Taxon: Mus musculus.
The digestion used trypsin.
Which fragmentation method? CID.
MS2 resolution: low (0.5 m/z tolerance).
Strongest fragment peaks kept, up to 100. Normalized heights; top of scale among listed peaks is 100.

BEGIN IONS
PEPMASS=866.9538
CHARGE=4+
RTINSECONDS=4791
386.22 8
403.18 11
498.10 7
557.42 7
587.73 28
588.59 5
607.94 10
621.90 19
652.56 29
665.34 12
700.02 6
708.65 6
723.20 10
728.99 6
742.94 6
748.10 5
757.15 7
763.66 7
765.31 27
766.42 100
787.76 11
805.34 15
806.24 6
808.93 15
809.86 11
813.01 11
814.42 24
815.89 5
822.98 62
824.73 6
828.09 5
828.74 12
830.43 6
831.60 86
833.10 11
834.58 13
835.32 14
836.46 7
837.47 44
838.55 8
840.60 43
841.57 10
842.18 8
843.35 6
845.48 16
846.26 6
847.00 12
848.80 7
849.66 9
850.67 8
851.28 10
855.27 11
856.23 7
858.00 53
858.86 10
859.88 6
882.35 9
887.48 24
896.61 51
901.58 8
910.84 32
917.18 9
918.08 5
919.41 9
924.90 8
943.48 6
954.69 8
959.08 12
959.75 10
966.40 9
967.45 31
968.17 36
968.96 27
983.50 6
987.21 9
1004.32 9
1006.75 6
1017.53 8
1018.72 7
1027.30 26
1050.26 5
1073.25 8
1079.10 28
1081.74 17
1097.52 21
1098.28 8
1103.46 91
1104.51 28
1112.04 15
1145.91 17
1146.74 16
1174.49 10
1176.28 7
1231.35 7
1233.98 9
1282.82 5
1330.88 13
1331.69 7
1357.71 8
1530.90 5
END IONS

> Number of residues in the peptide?
27 amino acid residues.

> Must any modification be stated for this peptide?
Affirmative: a TMT 6/10/11-plex tag on the N-terminus, a TMT 6/10/11-plex tag on K3 and a TMT 6/10/11-plex tag on K24.

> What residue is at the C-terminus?
Arginine, R.

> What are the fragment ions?
b11^2+ (766.42) | b12^2+ or y22^3+ (822.98) | b13^2+ (896.61) | y14^2+ (837.47) | y15^2+ (910.84) | y16^2+ (967.45) | y10^2+ (652.56) | b13-H2O^2+ or y24^3+ (887.48) | b8^2+ (621.90) | b17^2+ (1081.74) | b3 (805.34) | y19^2+ (1112.04) | y13^2+ (808.93) | y24^2+ (1330.88) | b9^2+ (665.34) | b3^2+ (403.18) | y23^3+ (855.27) | y9 or b19^2+ (1174.49) | y15^3+ (607.94) | y7 (1004.32) | y22^2+ (1233.98) | y3 (386.22) | b14^2+ (924.90) | b7^2+ (557.42) | b20^2+ (1231.35) | y5 (830.43) | b3 isotope (806.24)

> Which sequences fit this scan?
[TMT6plex]-SMK[TMT6plex]PPGGESSDLFGSPEEGISSSK[TMT6plex]PNR (99%)

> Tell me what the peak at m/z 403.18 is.
Ion: b3^2+. m/z: 403.18. Corresponds to the first 3 residues (SMK), charge 2+.

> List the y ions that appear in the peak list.
y3, y5, y7, y10, y13, y14, y15, y16, y19, y22, y23 and y24.

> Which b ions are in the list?
b3, b7, b8, b9, b11, b13, b14, b17 and b20.

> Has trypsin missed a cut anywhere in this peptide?
It has none.